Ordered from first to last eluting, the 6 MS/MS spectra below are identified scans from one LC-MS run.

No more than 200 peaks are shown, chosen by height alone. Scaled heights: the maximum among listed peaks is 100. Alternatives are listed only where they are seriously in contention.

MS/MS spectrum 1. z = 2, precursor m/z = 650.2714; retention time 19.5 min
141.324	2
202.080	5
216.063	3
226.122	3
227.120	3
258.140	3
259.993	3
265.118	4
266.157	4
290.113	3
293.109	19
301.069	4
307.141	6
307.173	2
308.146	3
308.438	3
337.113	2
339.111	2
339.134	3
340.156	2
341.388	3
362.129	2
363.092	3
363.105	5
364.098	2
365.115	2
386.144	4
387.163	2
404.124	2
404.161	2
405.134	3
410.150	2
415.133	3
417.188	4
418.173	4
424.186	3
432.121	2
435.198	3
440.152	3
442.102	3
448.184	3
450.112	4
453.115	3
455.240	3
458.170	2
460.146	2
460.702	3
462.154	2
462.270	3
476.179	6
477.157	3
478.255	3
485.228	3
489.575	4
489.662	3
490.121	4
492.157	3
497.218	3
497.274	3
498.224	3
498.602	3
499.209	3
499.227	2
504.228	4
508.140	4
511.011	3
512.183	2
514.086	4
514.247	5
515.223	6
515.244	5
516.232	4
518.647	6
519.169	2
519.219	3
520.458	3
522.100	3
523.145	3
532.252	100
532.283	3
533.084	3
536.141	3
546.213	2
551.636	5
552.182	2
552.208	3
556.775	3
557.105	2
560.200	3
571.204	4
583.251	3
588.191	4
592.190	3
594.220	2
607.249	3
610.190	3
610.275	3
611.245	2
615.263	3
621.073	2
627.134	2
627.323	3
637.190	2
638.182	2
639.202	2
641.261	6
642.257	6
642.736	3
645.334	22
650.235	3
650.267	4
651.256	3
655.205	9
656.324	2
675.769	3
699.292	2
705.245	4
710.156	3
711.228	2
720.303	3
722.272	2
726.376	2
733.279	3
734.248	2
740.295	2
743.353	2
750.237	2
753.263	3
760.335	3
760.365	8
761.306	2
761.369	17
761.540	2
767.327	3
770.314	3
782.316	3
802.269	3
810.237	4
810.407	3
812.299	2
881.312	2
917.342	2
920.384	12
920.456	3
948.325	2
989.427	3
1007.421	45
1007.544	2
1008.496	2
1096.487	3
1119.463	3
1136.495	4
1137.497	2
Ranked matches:
  YESC[Carbamidomethyl]DIPQC[Carbamidomethyl]K	confident, 99%
Matched intensity: 44%
Interpreted peaks: y2 at 307.141, y3 at 435.198, y4 at 532.252, y5 at 645.334, y6 at 760.365, y7 at 920.384, y7²⁺ at 460.702, y8 at 1007.421, b2 at 293.109, b5 at 655.205, y2-NH3 at 290.113, y3-H2O at 417.188, y3-NH3 at 418.173, y4-NH3 at 515.223, y8-H2O at 989.427, y9-NH3 at 1119.463, b3-H2O at 362.129, b5-H2O at 637.190, a2 at 265.118, precursor-H2O²⁺ at 641.261, precursor²⁺ at 650.267, int SC[Carbamidomethyl]D at 363.092, int PQC[Carbamidomethyl] at 386.144, int SC[Carbamidomethyl]DI at 476.179, int IPQC[Carbamidomethyl] at 499.227, y2 M+1 at 308.146

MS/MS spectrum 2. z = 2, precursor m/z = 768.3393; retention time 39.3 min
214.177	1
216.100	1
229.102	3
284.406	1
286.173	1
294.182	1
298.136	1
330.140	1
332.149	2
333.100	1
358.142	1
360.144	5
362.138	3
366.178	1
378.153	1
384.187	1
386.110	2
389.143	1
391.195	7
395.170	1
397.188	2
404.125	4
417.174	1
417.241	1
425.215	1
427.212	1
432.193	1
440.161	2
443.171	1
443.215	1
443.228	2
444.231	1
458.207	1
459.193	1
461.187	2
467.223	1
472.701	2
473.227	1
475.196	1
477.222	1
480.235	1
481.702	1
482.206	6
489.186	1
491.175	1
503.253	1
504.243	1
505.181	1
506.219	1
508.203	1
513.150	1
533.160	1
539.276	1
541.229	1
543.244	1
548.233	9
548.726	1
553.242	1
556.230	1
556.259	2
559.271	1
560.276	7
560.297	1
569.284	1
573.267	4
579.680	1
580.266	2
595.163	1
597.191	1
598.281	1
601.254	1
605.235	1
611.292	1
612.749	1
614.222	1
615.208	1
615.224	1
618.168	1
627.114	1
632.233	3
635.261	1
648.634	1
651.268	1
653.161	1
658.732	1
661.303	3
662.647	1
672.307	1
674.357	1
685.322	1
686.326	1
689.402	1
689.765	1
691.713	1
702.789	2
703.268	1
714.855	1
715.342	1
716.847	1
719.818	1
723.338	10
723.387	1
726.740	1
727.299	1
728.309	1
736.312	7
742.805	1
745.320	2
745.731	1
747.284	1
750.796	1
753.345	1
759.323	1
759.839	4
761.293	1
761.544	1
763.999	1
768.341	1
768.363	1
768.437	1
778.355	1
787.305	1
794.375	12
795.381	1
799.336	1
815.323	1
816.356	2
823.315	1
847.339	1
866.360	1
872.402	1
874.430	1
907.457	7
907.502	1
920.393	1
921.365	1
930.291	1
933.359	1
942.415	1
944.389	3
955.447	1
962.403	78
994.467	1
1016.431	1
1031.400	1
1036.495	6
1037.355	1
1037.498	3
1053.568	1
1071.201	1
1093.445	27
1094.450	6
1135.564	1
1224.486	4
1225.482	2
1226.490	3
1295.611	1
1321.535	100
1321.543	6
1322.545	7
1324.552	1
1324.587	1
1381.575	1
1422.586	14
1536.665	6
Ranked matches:
  ITPMMPETEDSER	confident, 99%
Matched intensity: 38%
Interpreted peaks: y3 at 391.195, y4 at 506.219, y5 at 635.261, y6 at 736.312, y8 at 962.403, y8²⁺ at 481.702, y9 at 1093.445, y10 at 1224.486, y10²⁺ at 612.749, y11 at 1321.543, y12 at 1422.586, b4 at 443.228, y4-NH3 at 489.186, y6-NH3²⁺ at 360.144, y7-H2O at 847.339, y8-H2O at 944.389, y8-H2O²⁺ at 472.701, y12-H2O²⁺ at 702.789, b3-H2O at 294.182, b4-H2O at 425.215, b5-H2O at 556.259, precursor-H2O²⁺ at 759.323, precursor-NH3²⁺ at 759.839, precursor²⁺ at 768.341, int MPE at 358.142, int MPET at 459.193, int TPMM at 461.187, b4 M+1 at 444.231, y9 M+1 at 1094.450, y10 M+1 at 1225.482, y11 M+1 at 1322.545

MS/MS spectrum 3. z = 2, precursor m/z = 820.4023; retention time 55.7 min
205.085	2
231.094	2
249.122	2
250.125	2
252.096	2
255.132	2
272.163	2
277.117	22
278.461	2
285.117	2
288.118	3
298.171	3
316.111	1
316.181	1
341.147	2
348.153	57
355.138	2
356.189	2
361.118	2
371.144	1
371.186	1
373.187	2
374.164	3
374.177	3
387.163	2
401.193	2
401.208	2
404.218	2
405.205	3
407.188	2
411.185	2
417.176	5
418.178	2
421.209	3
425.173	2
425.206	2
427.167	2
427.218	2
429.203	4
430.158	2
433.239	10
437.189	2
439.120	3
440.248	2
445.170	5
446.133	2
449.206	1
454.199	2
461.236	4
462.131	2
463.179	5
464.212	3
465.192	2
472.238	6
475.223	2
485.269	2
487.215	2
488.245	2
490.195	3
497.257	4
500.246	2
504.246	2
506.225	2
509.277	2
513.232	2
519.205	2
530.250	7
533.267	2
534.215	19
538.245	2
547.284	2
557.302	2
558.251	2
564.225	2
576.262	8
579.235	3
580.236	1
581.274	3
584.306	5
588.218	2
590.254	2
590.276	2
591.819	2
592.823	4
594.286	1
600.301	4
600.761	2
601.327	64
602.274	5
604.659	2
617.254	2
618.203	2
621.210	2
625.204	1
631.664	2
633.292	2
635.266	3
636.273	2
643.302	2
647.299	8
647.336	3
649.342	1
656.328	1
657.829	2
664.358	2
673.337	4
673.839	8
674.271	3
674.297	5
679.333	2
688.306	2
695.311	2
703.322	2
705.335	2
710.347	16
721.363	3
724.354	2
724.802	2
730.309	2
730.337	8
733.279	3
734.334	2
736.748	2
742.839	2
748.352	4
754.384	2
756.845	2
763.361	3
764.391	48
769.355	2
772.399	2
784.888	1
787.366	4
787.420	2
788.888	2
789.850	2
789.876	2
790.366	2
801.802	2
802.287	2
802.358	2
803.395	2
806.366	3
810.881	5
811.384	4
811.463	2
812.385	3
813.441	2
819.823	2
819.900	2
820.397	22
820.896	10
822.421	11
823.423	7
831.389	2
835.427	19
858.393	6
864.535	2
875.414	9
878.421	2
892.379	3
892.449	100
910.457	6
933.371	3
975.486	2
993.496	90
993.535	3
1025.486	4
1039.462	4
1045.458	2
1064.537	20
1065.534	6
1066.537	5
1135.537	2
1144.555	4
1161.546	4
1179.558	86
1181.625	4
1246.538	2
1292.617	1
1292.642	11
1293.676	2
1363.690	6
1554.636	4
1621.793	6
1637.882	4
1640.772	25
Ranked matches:
  FEAIDATGAYPVTER	confident, 99%
Matched intensity: 61%
Interpreted peaks: y3 at 405.205, y5 at 601.327, y6 at 764.391, y7 at 835.427, y8 at 892.449, y9 at 993.496, y9²⁺ at 497.257, y10 at 1064.537, y11 at 1179.558, y11²⁺ at 590.276, y12 at 1292.642, y13 at 1363.690, b2 at 277.117, b3 at 348.153, b4 at 461.236, b5 at 576.262, b6 at 647.299, b7 at 748.352, b10 at 1039.462, y5-NH3 at 584.306, y8-NH3 at 875.414, y9-H2O at 975.486, y9-H2O²⁺ at 488.245, y11-H2O at 1161.546, y11-H2O²⁺ at 581.274, y13-H2O²⁺ at 673.337, y13-NH3²⁺ at 673.839, b5-H2O at 558.251, b7-H2O at 730.337, b8-H2O at 787.366, b9-H2O at 858.393, a2 at 249.122, precursor²⁺ at 820.397, int DAT at 288.118, int PVTE at 427.218, precursor²⁺ M+1 at 820.896, y10 M+1 at 1065.534, y10 M+2 at 1066.537

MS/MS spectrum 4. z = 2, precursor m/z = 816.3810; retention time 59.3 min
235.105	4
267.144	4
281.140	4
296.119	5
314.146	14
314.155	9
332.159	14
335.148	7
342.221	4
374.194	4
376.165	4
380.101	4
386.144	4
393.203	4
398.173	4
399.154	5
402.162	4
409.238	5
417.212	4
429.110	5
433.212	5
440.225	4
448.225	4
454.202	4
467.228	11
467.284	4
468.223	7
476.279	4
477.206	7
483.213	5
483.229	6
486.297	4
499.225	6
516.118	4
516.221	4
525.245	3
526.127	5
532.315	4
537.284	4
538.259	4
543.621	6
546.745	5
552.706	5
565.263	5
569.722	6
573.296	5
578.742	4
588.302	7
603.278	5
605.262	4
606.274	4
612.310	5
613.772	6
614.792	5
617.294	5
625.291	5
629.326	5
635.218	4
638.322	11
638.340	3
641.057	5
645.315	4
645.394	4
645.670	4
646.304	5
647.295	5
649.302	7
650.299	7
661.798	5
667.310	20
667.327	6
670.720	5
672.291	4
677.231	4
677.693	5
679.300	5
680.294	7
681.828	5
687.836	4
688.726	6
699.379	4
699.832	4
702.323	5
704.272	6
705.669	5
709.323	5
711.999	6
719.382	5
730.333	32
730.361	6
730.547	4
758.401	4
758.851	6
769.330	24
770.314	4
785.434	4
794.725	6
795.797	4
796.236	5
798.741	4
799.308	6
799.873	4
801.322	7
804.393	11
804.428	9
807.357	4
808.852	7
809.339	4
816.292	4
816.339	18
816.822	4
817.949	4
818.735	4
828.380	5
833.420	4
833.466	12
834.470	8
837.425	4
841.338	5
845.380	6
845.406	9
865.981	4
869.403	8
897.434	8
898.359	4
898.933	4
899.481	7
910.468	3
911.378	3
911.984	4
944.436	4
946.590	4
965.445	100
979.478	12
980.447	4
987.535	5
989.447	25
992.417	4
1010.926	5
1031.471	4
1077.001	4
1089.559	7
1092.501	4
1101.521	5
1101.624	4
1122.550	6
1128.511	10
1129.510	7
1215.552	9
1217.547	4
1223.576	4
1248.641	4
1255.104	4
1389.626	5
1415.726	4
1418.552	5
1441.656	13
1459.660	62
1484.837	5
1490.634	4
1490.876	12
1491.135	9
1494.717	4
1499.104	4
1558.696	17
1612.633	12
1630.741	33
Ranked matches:
  ATPFSYPVAC[Carbamidomethyl]AYER	probable, 90%
Matched intensity: 29%
Interpreted peaks: y3 at 467.228, y4 at 538.259, y6 at 769.330, y8 at 965.445, y8²⁺ at 483.229, y9 at 1128.511, y10 at 1215.552, y12 at 1459.660, y12²⁺ at 730.333, b4 at 417.212, b6 at 667.310, y5-H2O at 680.294, y12-H2O at 1441.656, b6-H2O at 649.302, b8-H2O at 845.406, int PFS at 332.159, int FSY at 398.173, y9 M+1 at 1129.510

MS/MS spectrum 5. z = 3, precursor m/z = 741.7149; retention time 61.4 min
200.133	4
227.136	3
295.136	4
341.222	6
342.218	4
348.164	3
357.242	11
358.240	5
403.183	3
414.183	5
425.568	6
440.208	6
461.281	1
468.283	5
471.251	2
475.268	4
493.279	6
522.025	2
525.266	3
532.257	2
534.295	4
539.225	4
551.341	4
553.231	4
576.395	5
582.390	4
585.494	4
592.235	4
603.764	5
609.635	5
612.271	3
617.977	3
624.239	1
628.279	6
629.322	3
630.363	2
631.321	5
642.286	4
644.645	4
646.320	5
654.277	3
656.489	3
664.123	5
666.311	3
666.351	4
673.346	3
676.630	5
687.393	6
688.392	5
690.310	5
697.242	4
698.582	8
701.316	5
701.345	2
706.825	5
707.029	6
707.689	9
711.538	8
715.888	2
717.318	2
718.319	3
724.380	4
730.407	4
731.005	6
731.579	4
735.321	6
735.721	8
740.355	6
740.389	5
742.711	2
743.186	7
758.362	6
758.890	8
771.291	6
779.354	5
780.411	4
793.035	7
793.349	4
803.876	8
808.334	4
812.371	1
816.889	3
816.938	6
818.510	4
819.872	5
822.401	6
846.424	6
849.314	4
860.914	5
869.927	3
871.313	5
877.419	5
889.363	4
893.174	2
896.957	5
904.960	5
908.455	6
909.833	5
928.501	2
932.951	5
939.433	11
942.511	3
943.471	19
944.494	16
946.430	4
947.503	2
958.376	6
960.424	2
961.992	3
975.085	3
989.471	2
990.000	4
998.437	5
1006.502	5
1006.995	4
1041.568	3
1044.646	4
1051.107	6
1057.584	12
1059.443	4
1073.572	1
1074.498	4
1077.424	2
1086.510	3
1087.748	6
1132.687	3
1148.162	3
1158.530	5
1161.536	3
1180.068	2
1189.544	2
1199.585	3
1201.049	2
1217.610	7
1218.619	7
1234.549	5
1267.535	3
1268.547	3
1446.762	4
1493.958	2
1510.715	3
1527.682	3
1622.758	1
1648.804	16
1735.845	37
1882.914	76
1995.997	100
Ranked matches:
  NLLFSDSTKC[Carbamidomethyl]LQETTQPLK	confident, 99%
Matched intensity: 41%
Interpreted peaks: y3 at 357.242, y6 at 687.393, y8 at 944.494, y9 at 1057.584, y10 at 1217.610, y11²⁺ at 673.346, y12 at 1446.762, y14 at 1648.804, y15 at 1735.845, y16 at 1882.914, y17 at 1995.997, b3 at 341.222, b9 at 1006.502, b15²⁺ at 869.927, y4-NH3 at 468.283, y10-H2O at 1199.585, y13-NH3²⁺ at 758.890, y16-H2O²⁺ at 932.951, y17-NH3²⁺ at 990.000, b4-NH3 at 471.251, b9-NH3 at 989.471, b11-H2O²⁺ at 631.321, b15-H2O²⁺ at 860.914, precursor-H2O³⁺ at 735.721, y6 M+1 at 688.392, y10 M+1 at 1218.619

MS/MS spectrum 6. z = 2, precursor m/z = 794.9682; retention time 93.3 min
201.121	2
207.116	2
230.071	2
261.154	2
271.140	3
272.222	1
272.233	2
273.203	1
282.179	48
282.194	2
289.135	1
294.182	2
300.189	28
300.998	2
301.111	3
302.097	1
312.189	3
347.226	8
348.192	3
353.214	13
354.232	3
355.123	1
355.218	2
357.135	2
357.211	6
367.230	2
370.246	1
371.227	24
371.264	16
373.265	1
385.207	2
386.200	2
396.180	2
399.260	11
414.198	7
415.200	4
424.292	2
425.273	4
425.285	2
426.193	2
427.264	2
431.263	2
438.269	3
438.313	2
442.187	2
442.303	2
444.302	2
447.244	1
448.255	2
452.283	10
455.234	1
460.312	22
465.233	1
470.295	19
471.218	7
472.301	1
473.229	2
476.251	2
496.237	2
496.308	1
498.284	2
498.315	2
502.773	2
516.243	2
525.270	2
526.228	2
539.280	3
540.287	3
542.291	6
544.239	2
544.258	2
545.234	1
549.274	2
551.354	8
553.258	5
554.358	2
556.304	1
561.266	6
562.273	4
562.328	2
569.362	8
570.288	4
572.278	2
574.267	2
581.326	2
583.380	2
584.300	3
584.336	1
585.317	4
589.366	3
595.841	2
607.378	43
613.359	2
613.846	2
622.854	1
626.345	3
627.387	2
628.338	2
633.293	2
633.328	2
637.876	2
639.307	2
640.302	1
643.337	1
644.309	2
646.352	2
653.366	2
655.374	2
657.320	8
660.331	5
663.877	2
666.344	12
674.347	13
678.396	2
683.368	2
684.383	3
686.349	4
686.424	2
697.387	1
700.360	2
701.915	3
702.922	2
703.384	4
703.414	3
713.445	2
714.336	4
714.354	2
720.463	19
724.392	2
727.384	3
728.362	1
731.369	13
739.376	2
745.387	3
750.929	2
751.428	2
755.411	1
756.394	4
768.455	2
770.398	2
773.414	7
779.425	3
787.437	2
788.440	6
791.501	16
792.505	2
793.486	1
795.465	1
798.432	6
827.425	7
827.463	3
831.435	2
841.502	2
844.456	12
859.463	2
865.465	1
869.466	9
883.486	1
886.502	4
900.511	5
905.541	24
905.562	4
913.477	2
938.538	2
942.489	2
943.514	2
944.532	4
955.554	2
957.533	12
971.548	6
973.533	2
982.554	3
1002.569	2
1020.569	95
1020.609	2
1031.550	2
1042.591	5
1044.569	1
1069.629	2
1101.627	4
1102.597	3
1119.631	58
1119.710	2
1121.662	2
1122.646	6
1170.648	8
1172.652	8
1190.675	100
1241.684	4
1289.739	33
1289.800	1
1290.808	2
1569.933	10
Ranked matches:
  VSLVAVDNAIFLLSK	confident, 99%
Matched intensity: 59%
Interpreted peaks: y3 at 347.226, y4 at 460.312, y5 at 607.378, y6 at 720.463, y7 at 791.501, y8 at 905.541, y9 at 1020.569, y10 at 1119.631, y11 at 1190.675, y11²⁺ at 595.841, y12 at 1289.739, y13²⁺ at 701.915, b3 at 300.189, b4 at 399.260, b5 at 470.295, b6 at 569.362, b7 at 684.383, b8 at 798.432, b9 at 869.466, b10 at 982.554, y4-H2O at 442.303, y5-H2O at 589.366, y9-H2O at 1002.569, y10-H2O at 1101.627, y10-NH3 at 1102.597, y11-H2O at 1172.652, b3-H2O at 282.179, b5-H2O at 452.283, b6-H2O at 551.354, a4 at 371.264, int SL at 201.121, int DNA at 301.111, int SLVA at 371.227, int VAVD at 385.207, int DNAI at 414.198, int DNAI M+1 at 415.200, y7 M+1 at 792.505
Probable co-eluting peptide: AYLAGAAADVLEIGVR [z=2] - b3 at 348.192, b5 at 476.251, y8 at 900.511, y9 at 971.548, y10 at 1042.591, y12 at 1170.648, y13 at 1241.684

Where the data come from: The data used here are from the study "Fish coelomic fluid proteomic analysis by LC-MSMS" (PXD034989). The study characterises the proteome of rainbow trout coelomic fluid and looks for proteins that explain why salmonid eggs stay viable after ovulation. Coelomic fluid from three salmonid species was compared with ovarian fluid from non-salmonid fishes. Rainbow trout coelomic fluid was also fractionated by gel filtration and anion exchange, and the fractions that preserved egg viability were analysed. The digestion used trypsin. Instrument: timsTOF Pro.